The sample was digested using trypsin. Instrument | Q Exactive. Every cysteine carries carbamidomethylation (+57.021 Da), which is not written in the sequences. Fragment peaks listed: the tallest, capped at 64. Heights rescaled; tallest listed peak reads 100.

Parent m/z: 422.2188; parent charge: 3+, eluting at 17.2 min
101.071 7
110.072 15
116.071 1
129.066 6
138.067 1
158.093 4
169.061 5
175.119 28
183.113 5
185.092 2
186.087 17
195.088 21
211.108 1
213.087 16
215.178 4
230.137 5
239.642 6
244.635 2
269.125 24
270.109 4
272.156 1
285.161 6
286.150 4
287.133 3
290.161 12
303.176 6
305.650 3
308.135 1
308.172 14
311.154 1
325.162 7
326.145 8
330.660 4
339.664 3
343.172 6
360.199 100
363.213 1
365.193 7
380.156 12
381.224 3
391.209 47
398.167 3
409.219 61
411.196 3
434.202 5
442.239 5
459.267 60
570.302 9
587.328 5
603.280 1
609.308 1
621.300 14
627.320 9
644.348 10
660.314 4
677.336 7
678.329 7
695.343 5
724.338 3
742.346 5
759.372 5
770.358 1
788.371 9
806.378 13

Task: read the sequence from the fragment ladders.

Precursor at m/z 422.2188 and 3+, hence neutral mass 1263.635 Da.

y ions read from the C-terminal end; the starting point is water plus a proton (19.018):
y1 175.119: +156.101 = R
y2 303.176: +128.057 = Q
y3 360.199: +57.023 = G
y4 459.267: +99.068 = V
y5 587.328: +128.061 = Q
y6 644.348: +57.020 = G
y7 759.372: +115.024 = D
MH+ minus the last y ion: 505.27 = an unread stretch

Starting from a proton (1.007), the b series reads from the N-terminus:
b2 195.088: +194.081 = a mass that would fit G + H
b3 308.172: +113.084 = L/I
b4 409.219: +101.047 = T
b6 621.300: +212.081 = a mass that would fit D + P
b8 806.378: +185.078 = a mass that would fit A + N, or G + Q

Given the precursor mass, the b ion at 409.219 and the y ion at 759.372 break bonds that are 97.06 apart: P

What the steps support is <194.081>LTPDGQVGQR; they leave the rest open. Leu and Ile weigh the same, so both are written L.

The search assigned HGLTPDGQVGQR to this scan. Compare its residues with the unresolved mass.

- HG: calculated 194.080, observed 194.081
Total: 1263.632 Da calculated, 1263.635 Da from the precursor.

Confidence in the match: 99%
Ions assigned:
- y1+, 175.119
- y2+, 303.176
- y3+, 360.199
- y4+, 459.267
- y4++, 230.137
- y5+, 587.328
- y6+, 644.348
- y7+, 759.372
- b2+, 195.088
- b3+, 308.172
- b4+, 409.219
- b6+, 621.300
- b6++, 311.154
- b7++, 339.664
- b8+, 806.378
- y1-NH3+, 158.093
- y2-NH3+, 286.150
- y3-NH3+, 343.172
- y4-NH3+, 442.239
- y5-NH3+, 570.302
- y6-NH3+, 627.320
- y7-NH3+, 742.346
- b3-H2O+, 290.161
- b4-H2O+, 391.209
- b5-H2O++, 244.635
- b7-H2O+, 660.314
- b7-H2O++, 330.660
- b8-H2O+, 788.371
- a4+, 381.224
- PD-CO internal, 185.092
- GQ internal, 186.087
- PD internal, 213.087
- PDG internal, 270.109
- PDGQ internal, 398.167
- imm Q, 101.071
- imm H, 110.072